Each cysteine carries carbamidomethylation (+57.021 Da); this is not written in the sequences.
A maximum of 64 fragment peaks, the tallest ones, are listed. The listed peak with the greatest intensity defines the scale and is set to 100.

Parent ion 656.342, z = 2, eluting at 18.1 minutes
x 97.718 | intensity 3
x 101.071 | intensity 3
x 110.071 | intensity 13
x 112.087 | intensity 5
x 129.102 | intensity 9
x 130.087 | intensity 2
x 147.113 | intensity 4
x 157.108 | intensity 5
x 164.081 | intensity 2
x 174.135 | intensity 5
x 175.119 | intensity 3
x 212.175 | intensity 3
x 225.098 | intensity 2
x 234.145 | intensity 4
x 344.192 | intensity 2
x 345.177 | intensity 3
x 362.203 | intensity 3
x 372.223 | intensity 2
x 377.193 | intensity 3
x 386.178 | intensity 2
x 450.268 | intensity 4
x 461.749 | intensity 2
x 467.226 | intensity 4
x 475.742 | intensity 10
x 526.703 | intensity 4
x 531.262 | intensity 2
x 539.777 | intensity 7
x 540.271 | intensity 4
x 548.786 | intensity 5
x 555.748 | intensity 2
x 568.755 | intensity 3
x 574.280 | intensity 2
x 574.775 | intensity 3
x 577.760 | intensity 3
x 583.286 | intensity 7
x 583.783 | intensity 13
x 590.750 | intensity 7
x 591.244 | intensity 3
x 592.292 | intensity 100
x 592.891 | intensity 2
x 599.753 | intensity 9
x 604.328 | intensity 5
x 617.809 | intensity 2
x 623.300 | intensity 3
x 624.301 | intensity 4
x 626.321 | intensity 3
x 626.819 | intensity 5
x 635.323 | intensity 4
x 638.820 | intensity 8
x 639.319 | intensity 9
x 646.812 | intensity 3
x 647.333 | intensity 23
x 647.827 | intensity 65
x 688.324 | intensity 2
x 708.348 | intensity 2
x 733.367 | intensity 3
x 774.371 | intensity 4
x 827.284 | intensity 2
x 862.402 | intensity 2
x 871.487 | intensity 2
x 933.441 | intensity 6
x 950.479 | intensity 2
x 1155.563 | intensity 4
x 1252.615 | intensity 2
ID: RHREELEQSK
Reliability: 0.99
Competing matches: none
Modifications: none | Formula: C53H90N20O19 | Explained intensity: 45% | Bond coverage: 7 of 9 | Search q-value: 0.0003 | Protein match: Nuclear mitotic apparatus protein 1 (NUMA1, Q14980) | Residues: 1380-1389 | Protein's organism: Homo sapiens | Residues the ladder does not order: H2-R3, L6-E7
Assigned peaks: 101.07 is Imm-Q, 110.07 is Imm-H, 112.09 is Imm-R-NH3, 129.10 is y1-H2O, 130.09 is y1-NH3, 147.11 is y1, 234.15 is y2, 344.19 is y3-H2O, 345.18 is y3-NH3, 362.20 is y3, 450.27 is b3, 467.23 is b7-NH3++, 475.74 is b7++, 531.26 is b8-NH3++, 539.78 is b8++, 574.28 is b9-H2O++, 574.78 is b9-NH3++, 583.29 is b9++, 604.33 is y5, 647.33 is prec-H2O++, 647.83 is prec-NH3++, 708.35 is b5, 733.37 is y6, 862.40 is y7, 933.44 is b7-NH3, 950.48 is b7, 1155.56 is y9

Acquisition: The sample derives from Homo sapiens. Recorded for this sample: material: healthy skin; clinical group: healthy volunteer. The protease here was trypsin. MS2 spectra: HCD, acquired on Q Exactive.